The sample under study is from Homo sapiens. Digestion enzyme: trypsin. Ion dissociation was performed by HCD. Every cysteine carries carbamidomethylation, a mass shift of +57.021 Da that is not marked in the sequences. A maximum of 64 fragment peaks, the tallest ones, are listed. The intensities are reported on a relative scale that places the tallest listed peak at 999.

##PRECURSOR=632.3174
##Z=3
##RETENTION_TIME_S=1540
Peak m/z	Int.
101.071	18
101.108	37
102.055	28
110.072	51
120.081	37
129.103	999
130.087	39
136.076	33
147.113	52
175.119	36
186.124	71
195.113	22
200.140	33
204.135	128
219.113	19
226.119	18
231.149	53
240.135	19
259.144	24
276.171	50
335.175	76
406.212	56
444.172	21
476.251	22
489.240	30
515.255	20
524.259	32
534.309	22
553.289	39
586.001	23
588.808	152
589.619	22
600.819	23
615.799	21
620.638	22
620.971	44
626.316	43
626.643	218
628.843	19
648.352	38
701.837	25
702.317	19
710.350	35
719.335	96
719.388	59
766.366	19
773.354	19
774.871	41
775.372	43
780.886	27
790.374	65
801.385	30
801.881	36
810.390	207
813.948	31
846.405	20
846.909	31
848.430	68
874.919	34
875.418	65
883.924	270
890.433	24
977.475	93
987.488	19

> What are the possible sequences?
KFAEQDAKEEANKAMGK - 0.99

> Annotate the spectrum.
129.103: y1-18, 883.924: y16^2, 626.643: parent-17^3, 810.390: y15^2, 588.808: y11^2, 204.135: y2, 719.335: b6, 977.475: y9, 335.175: y3, 186.124: y2-18, 848.430: y8, 790.374: b7, 875.418: y16-17^2, 719.388: y7, 406.212: y4, 147.113: y1, 276.171: b2, 775.372: y14^2 M+1, 626.316: parent-18^3, 774.871: y14^2, 130.087: y1-17, 553.289: y10^2, 648.352: y6, 120.081: immonium F, 101.108: a1, 801.881: y15-17^2, 710.350: y13^2, 874.919: b16^2, 200.140: internal AK, 524.259: b9^2, 846.909: b15^2 M+1, 489.240: y9^2, 801.385: y15-18^2, 102.055: immonium E, 780.886: b14^2, 701.837: y13-17^2, 259.144: b2-17, 589.619: y16^3, 476.251: b4, 534.309: y5, 444.172: internal AEQD, 846.405: b15^2, 515.255: b9-18^2, 219.113: internal FA, 702.317: b6-17, 773.354: b7-17, 101.071: immonium Q